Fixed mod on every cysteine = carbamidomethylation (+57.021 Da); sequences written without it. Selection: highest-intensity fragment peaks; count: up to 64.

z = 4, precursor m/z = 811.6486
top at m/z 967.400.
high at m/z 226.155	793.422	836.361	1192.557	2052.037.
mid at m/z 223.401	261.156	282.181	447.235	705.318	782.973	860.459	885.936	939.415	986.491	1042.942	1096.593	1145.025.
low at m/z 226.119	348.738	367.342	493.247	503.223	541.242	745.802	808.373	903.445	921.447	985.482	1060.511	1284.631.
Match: RNMMATMMPKPIALDNGSGMHVNVSLWNK, probability 90%
PTMs: none | Elemental formula: C138H227N41O39S5 | Precursor mass error: +0.3 ppm | Intensity explained: 70% | From protein: Glutamate--ammonia ligase (glnA2, A0A060HLL2) | Residues the ladder does not order: R1-T6, P9-K10, P11-I12, L14-M20, H21-V22, N23-L26, N28-K29
Assigned peaks:
226.155 → internal PK
261.156 → y2+
282.181 → internal PIA
447.235 → y3+
705.318 → b6+
836.361 → b7+
860.459 → y7+
885.936 → y16++
921.447 → y17++
967.400 → b8+
1096.593 → y9+
1192.557 → b10+
2052.037 → y19+

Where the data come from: The sample derives from Nitrososphaera viennensis EN76. The sample: strain: EN76; material: cells; treatment: copper limitation (TETA chelator); time: 13 days; extract: TRIzol protein extract. Enzyme: trypsin. MS used: Q Exactive Plus. Multiply charged fragments may be listed at their singly charged m/z, since the data were charge-deconvoluted.